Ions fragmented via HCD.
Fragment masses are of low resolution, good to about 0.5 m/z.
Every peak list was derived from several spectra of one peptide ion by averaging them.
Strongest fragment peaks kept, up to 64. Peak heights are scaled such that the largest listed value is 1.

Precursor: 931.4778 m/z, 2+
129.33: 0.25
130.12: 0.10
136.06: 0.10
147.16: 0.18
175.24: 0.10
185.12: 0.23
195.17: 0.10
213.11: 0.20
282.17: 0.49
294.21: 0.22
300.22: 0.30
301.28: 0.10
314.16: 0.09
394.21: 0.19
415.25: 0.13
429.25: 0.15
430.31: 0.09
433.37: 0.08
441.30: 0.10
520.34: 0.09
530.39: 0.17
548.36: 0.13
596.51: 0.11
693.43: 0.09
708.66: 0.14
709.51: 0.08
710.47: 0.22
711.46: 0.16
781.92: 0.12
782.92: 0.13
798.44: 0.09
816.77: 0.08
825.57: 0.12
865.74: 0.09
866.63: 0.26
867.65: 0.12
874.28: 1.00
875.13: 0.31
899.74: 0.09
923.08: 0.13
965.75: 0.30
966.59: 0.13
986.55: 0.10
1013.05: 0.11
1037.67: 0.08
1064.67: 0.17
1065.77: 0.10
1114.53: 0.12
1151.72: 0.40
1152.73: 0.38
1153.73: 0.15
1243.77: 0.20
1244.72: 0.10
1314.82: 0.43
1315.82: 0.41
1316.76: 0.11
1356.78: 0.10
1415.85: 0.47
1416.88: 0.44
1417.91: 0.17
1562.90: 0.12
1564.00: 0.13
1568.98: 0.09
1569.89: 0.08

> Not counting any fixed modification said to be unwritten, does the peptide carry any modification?
Negative.

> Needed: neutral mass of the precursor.
Taking the proton mass 1.00728 off the m/z and then multiplying by 2 gives 1860.941 Da.

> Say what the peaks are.
imm. Y = 136.06, y1 = 147.16, a2 = 185.12, b2-H2O = 195.17, b2 = 213.11, b3-H2O = 282.17, y2 = 294.21, b3 = 300.22, b4-H2O = 429.25, y3 = 441.30, a5 = 520.34, b5-H2O = 530.39, b5 = 548.36, y6-NH3 or b6-H2O = 693.43, y12^2 = 708.66, y6 = 710.47, y13^2 = 781.92, b7 = 798.44, y14^2 = 825.57, y7 = 866.63, y7 13C = 867.65, y15^2 = 874.28, y8 = 965.75, y8 13C = 966.59, y9 = 1064.67, y9 13C = 1065.77, y10 = 1151.72, y11 = 1314.82, y11 13C = 1315.82, y12 = 1415.85, y12 13C = 1416.88, y13 = 1562.90, y13 13C = 1564.00, b14 = 1568.98, b14 13C = 1569.89

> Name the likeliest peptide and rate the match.
DPSFTYSVVRPTAFFK, probability 99%

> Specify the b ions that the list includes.
b2, b3, b5, b7 and b14.

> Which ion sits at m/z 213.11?
Assignment for m/z 213.11: b2, i.e. the first 2 residues (DP), charge 1+.